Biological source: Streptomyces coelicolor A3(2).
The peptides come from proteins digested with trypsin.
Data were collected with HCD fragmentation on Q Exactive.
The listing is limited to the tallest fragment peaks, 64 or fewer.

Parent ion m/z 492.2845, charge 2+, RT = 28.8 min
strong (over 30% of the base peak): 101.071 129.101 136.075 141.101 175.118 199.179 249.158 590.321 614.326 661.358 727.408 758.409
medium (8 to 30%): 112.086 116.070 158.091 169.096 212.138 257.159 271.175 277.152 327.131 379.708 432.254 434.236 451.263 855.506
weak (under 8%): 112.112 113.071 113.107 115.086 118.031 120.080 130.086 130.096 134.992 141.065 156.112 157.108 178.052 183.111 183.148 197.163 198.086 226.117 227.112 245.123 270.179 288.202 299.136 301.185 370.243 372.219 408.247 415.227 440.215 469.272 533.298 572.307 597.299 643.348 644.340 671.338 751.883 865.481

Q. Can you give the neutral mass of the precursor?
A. Mass (neutral) 982.554 Da, computed as (m/z − 1.00728) × 2.

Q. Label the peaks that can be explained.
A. 175.118 is y1, 288.202 is y2, 451.263 is y3, 614.326 is y4, 727.408 is y5, 855.506 is y6, 257.159 is b2, 370.243 is b3, 533.298 is b4, 157.108 is y1-H2O, 158.091 is y1-NH3, 271.175 is y2-NH3, 434.236 is y3-NH3, 597.299 is y4-NH3, 101.071 is a1, 440.215 is LYY internal, 112.086 is imm. R-NH3, 136.075 is imm. Y

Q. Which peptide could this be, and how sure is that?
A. [Carbamidomethyl]-AKLYYLR (confidence 0.90)

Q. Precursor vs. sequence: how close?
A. The mass error is -5.6 ppm, as the calculated m/z is 492.2873.

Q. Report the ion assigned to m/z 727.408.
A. The ion observed at m/z 727.408 is y5. It represents the last 5 residues (LYYLR), charge 1+.

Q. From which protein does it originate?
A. Large ribosomal subunit protein bL19 (rplS, P0A477), residues 95 to 101.

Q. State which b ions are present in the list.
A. b2, b3 and b4.